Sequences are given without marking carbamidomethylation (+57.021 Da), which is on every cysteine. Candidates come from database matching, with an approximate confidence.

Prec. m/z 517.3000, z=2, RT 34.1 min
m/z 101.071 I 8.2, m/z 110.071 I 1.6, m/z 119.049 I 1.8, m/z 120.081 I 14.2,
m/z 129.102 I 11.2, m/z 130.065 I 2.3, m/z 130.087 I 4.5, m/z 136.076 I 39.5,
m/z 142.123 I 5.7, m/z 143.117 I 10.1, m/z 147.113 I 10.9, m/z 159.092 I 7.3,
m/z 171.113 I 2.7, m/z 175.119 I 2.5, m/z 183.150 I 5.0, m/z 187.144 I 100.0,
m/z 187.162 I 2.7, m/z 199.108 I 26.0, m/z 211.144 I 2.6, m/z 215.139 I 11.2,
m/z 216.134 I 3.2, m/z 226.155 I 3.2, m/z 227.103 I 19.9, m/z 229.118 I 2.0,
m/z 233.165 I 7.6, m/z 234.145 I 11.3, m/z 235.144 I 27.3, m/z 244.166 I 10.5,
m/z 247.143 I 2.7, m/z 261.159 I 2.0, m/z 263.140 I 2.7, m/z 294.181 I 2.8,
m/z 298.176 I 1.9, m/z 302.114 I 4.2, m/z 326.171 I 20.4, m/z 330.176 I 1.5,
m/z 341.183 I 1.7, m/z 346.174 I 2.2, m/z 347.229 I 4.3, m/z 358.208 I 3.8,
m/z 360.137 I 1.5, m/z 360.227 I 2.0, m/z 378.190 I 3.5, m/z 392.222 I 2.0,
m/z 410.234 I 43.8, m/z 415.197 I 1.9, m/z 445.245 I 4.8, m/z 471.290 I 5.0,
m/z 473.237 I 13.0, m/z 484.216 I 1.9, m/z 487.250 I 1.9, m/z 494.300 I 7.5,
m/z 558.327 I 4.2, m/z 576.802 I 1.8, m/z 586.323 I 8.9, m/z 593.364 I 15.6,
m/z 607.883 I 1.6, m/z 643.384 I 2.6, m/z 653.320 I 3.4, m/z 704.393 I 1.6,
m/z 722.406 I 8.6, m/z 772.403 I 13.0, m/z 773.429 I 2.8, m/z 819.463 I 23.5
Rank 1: TIPEVFISK
Conf.: 0.99
Monoisotopic mass: 1032.5855 Da; Precursor error: -0.1 ppm; Share of listed intensity explained: 66%; Species: Salmo salar; Order taken from the database: T1-I2
Assignments: [(120.081, "F immonium"), (129.102, "y1-H2O"), (130.087, "y1-NH3"), (147.113, "y1"), (183.150, "IP-CO internal"), (187.144, "a2"), (199.108, "PE-CO internal"), (211.144, "IP internal"), (215.139, "b2"), (216.134, "y2-H2O"), (227.103, "PE internal"), (229.118, "EV internal"), (233.165, "FI-CO internal"), (234.145, "y2"), (247.143, "VF internal"), (261.159, "FI internal"), (294.181, "b3-H2O"), (326.171, "PEV internal"), (347.229, "y3"), (360.227, "VFI internal"), (410.234, "y7++"), (473.237, "PEVF internal"), (494.300, "y4"), (586.323, "PEVFI internal"), (593.364, "y5"), (704.393, "y6-H2O"), (722.406, "y6"), (819.463, "y7")]

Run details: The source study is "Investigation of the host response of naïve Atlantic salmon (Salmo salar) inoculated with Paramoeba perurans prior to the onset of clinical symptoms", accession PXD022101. Sample: Salmo salar. Naive Atlantic salmon were challenged with the amoeba Paramoeba perurans, the cause of amoebic gill disease, and gill and serum were sampled from unchallenged controls and at 2, 3, 4, 7, 9, 11 and 14 days post-inoculation (four fish per timepoint). Label-free proteomics compared each timepoint with naive controls to characterise the early host immune response. This deposit holds serum runs only. The enzyme used for digestion was trypsin. Fragmentation was carried out by HCD, with Q Exactive as the instrument.